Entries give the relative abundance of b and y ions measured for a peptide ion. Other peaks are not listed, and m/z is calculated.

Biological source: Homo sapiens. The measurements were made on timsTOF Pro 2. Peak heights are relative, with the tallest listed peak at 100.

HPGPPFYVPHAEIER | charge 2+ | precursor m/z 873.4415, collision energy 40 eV
235.1190	69	b_2
292.1404	100	b_3
417.2456	72	y_3
546.2882	17	y_4
796.3777	57	b_7
851.4370	45	y_7
895.4461	21	b_8
950.5054	19	y_8
1113.5687	41	y_9
1357.6899	26	y_11

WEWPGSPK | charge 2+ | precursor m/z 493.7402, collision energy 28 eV
316.1292	69	b_2
331.1976	15	y_3
388.2191	19	y_4
485.2718	100	y_5
502.2085	69	b_3
599.2612	14	b_4
671.3511	86	y_6
800.3937	52	y_7

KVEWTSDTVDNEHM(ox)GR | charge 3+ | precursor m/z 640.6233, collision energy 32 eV
272.1499	21	b_4 2+
357.2133	52	b_3
379.1758	47	y_3
380.1638	67	y_6 2+
437.6772	40	y_7 2+
474.2271	22	b_8 2+
487.2114	32	y_8 2+
516.2347	47	y_4
523.7613	40	b_9 2+
537.7353	33	y_9 2+
543.2925	54	b_4
581.2748	50	b_10 2+
595.2488	40	y_10 2+
638.7648	70	y_11 2+
644.3402	46	b_5
645.2773	19	y_5
689.2886	65	y_12 2+
759.3203	28	y_6
782.3282	21	y_13 2+
846.3992	35	b_7
846.8495	100	y_14 2+
874.3472	25	y_7
896.3838	29	y_15 2+
947.4469	24	b_8
973.4156	33	y_8
1046.5153	13	b_9